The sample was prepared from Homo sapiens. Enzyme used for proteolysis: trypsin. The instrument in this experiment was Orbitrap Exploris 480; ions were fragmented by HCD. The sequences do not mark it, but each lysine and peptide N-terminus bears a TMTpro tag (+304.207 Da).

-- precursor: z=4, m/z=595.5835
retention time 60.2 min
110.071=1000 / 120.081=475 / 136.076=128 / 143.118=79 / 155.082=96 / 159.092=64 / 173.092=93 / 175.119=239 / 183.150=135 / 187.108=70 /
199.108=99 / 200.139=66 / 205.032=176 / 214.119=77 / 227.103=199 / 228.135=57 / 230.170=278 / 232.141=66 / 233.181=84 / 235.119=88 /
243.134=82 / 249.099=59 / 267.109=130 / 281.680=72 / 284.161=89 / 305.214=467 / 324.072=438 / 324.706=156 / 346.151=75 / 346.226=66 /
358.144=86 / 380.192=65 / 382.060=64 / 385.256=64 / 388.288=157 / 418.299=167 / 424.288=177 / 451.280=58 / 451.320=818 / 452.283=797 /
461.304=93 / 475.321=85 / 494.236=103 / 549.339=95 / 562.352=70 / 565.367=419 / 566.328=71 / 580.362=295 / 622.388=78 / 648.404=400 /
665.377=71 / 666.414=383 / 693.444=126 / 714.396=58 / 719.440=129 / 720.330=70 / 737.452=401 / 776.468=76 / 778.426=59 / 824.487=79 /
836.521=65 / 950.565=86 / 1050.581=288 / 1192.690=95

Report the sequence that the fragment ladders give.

The neutral mass of the precursor (m/z 595.5835, 4+) is 2378.305 Da.

y-ion series, C-terminus onward, starting at 19.018 (water plus a proton):
y1 451.320: +432.302 = K(+304.21)
y2 580.362: +129.042 = E
y3 693.444: +113.082 = L/I
y4 824.487: +131.043 = M
y6 1050.581: +226.094 = a gap consistent with E + P
From the final y ion to the full peptide (MH+): 1328.73 = a gap that this step does not resolve

b ladder, starting at 1.007 for a proton, read from the N-terminus:
b1 452.283: +451.276 = F with the terminal +304.21
b2 565.367: +113.084 = L/I
b3 666.414: +101.047 = T
b4 737.452: +71.038 = A
b5 836.521: +99.069 = V
b6 950.565: +114.044 = N
b8 1192.690: +242.125 = a gap consistent with E + L/I

Between the cleavages of b 1192.690 and y 1050.581, by the precursor mass: 137.05 = H

Combined: FLTAVN<242.125>H<226.094>MLEK. These steps give only the mass of each gap. Leu and Ile weigh the same, so both are written L.

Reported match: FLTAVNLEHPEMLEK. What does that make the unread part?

The gap of 242.125 is LE, calculated 242.127.
The gap of 226.094 is PE, calculated 226.095.
The peptide's calculated mass is 2378.316 Da.

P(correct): 0.99
Fragment annotation:
immonium H 110.07
immonium F 120.08
internal TA-H2O 155.08
internal TA 173.09
internal PE-CO 199.11
internal NL-CO 200.14
internal VN 214.12
internal PE 227.10
internal NL 228.14
internal HP 235.12
internal LE 243.13
internal EH-H2O 249.10
internal EH 267.11
y2-H2O²⁺ 281.68
cleaved tag 305.21
internal PEM 358.14
internal LEH 380.19
a1 424.29
y1 451.32
b1 452.28
internal NLEH 494.24
y2-H2O 562.35
b2 565.37
y2 580.36
b3-H2O 648.40
b9²⁺ 665.38
b3 666.41
y3 693.44
b4-H2O 719.44
b4 737.45
b11²⁺ 778.43
y4 824.49
b5 836.52
b6 950.57
y6 1050.58
b8 1192.69